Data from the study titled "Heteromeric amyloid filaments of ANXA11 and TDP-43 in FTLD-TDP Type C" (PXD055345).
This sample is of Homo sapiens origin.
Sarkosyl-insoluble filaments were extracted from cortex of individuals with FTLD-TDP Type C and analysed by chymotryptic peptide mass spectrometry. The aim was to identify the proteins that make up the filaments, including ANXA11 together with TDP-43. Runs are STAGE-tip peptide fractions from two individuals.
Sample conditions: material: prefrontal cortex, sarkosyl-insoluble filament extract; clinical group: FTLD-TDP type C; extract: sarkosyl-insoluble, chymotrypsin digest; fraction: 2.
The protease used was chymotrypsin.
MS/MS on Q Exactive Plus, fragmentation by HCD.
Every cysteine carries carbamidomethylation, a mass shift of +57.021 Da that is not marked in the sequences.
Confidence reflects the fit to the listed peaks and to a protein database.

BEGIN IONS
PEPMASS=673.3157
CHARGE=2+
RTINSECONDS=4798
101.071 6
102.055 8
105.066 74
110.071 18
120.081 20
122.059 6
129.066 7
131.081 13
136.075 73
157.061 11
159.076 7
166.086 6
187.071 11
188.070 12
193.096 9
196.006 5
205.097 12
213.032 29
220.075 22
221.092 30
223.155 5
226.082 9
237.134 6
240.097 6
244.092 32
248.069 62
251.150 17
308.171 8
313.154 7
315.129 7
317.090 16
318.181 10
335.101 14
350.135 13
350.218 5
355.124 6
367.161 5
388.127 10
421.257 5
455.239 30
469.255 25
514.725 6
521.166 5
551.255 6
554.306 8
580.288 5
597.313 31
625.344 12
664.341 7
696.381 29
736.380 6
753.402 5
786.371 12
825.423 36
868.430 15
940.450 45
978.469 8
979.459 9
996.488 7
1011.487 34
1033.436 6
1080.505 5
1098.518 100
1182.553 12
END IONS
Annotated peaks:
205.097 → y1
318.181 → y2
455.239 → y3
554.306 → y4
625.344 → y5
753.402 → y6
868.430 → y7
996.488 → y8
1182.553 → y10
221.092 → b2
350.135 → b3
514.725 → b9²⁺
736.380 → y6-NH3
978.469 → y8-H2O
979.459 → y8-NH3
193.096 → a2
308.171 → internal-AVH
315.129 → internal-GEQ
350.218 → internal-VHL
421.257 → internal-AVHL
101.071 → Imm-Q
102.055 → Imm-E
110.071 → Imm-H
136.075 → Imm-Y
Peptide call: YGEQDQAVHLW
Estimated confidence: 90%
Mods: none
Formula: C61H84N16O19
Monoisotopic mass: 1344.6099 Da
Precursor mass error: +5.2 ppm
Explained intensity: 30%
Backbone bonds with an ion: 10 of 10
Neutral mass: 1344.617 Da